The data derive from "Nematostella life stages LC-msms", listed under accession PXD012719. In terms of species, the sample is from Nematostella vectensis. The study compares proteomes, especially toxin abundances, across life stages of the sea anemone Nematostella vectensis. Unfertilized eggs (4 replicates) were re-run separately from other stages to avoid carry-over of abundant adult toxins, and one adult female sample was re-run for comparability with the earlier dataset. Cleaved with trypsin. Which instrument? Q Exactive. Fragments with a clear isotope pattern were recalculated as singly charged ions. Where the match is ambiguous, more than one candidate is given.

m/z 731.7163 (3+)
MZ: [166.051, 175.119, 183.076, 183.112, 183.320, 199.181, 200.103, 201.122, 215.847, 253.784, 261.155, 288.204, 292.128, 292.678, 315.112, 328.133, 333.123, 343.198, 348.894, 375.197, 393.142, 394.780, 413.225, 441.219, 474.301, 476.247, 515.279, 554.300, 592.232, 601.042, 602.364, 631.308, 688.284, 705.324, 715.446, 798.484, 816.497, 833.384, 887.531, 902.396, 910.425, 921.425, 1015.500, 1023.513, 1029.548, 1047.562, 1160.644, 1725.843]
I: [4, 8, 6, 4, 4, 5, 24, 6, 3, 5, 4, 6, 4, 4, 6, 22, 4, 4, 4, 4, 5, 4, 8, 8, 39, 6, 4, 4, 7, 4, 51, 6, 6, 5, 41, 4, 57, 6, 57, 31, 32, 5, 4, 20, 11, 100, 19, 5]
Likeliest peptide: AQYNDLQSLLC(cam)ATLQSVLR
Est. probability: 0.99
Competing matches: none
Modified residues: carbamidomethylation on C11
Theoretical neutral mass: 2192.1260 Da
Source protein: Importin N-terminal domain-containing protein (NEMVEDRAFT_v1g182805, A7RWP4)
Location: 573-591
Protein's organism: Nematostella vectensis
Observed mass: 2192.127 Da
Stretches of unproven order: A1-Q2, Y3-D5, S8-L9, S16-V17
Peak identities:
* 1047.562 = y9
* 887.531 = y8
* 816.497 = y7
* 602.364 = y5
* 715.446 = y6
* 474.301 = y4
* 902.396 = b8-H2O
* 200.103 = b2
* 1160.644 = y10
* 1029.548 = y9-H2O
* 175.119 = y1
* 592.232 = b5
* 833.384 = b7
* 688.284 = b6-NH3
* 183.076 = b2-NH3
* 315.112 = int C(cam)AT-H2O
* 288.204 = y2
* 201.122 = int SL
* 393.142 = int YND
* 705.324 = b6
* 515.279 = y9-H2O^2+
* 798.484 = y7-H2O
* 1015.500 = b9-H2O
* 292.678 = y5-H2O^2+
* 183.112 = int SL-H2O
* 333.123 = int C(cam)AT
* 292.128 = int QY
* 343.198 = int TLQ